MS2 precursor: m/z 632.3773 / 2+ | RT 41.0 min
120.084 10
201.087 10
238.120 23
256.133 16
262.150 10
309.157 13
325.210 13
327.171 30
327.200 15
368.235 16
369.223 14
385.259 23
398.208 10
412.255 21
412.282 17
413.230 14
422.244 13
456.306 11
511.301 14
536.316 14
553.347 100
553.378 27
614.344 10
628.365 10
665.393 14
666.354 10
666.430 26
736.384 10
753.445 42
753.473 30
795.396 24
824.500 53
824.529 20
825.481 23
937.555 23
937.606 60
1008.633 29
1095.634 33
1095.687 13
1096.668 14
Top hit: APSALASLPAPLR
Chance of being right: 99%
Modified residues: none; Monoisotopic mass: 1262.7347 Da; Mass error: +4.3 ppm; Matched intensity: 61%; Bonds covered: 9 of 12; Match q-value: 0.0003; From protein: dolichyl-diphosphooligosaccharide--protein glycotransferase (LOC100192699, B6T514); Measured neutral mass: 1262.740 Da; Order not fixed by the main ion series: A1-P2, P11-R13
Assignments:
- y3, 385.259
- y4, 456.306
- y5, 553.347
- y6, 666.430
- y7, 753.473
- y8, 824.500
- y9, 937.606
- y10, 1008.633
- y11, 1095.634
- b3, 256.133
- b4, 327.171
- b6, 511.301
- y3-NH3, 368.235
- y5-NH3, 536.316
- y6-NH3(2+), 325.210
- b3-H2O, 238.120
- b4-H2O, 309.157
- b5-H2O, 422.244
- int PSAL, 369.223

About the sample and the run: The study's record names Arabidopsis thaliana and Zea mays. Digestion was done with trypsin. Spectrometer: TripleTOF 5600.